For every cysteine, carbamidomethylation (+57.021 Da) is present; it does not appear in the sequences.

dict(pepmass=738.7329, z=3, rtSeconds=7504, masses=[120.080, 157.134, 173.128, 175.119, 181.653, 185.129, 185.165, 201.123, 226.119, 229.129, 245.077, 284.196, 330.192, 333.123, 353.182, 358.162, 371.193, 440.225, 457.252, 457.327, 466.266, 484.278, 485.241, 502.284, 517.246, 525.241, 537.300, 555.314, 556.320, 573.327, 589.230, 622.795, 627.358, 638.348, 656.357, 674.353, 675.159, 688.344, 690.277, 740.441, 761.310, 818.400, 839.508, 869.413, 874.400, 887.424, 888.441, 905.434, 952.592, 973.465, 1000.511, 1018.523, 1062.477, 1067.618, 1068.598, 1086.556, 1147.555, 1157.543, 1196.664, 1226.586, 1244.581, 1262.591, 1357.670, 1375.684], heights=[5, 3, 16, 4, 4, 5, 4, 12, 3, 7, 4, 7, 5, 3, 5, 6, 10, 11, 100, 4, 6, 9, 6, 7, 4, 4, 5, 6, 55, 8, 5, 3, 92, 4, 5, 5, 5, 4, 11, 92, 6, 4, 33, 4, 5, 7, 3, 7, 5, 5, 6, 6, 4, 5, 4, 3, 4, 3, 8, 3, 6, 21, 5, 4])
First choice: SLSTLATCAIEDLVIAVPQGR (confident)
Share of listed intensity explained: 81%
Bond coverage: 13 of 20
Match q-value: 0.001
Protein match: Putative L-lactate dehydrogenase (lldD, P9WND5)
Neutral mass: 2213.177 Da
Residues whose order the peaks leave open: S1-L2, S3-L5, T7-A9, P18-G20
Fragment matches:
mz,ion
157.134,int LA-CO
173.128,a2
175.119,y1
185.129,int LA
201.123,b2
226.119,int PQ
229.129,y4 2+
245.077,int ED
284.196,int VIA
333.123,int ATC
358.162,int IED
371.193,b4-H2O
440.225,y4-NH3
457.252,y4
484.278,b5-H2O
502.284,b5
555.314,b6-H2O
556.320,y5
573.327,b6
627.358,y6
656.357,b7-H2O
740.441,y7
839.508,y8
887.424,b9-H2O
905.434,b9
952.592,y9
1000.511,b10-H2O
1018.523,b10
1067.618,y10
1147.555,b11
1196.664,y11
1244.581,b12-H2O
1262.591,b12
1357.670,b13-H2O
1375.684,b13

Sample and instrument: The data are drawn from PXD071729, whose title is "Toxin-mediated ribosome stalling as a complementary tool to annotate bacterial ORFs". The sample comes from Mycobacterium tuberculosis H37Rv. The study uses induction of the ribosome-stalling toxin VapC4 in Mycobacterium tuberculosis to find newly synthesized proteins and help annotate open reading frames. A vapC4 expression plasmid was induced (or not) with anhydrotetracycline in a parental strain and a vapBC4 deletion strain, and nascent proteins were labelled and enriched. Proteins were digested with trypsin. Note that the instrument was Orbitrap Eclipse.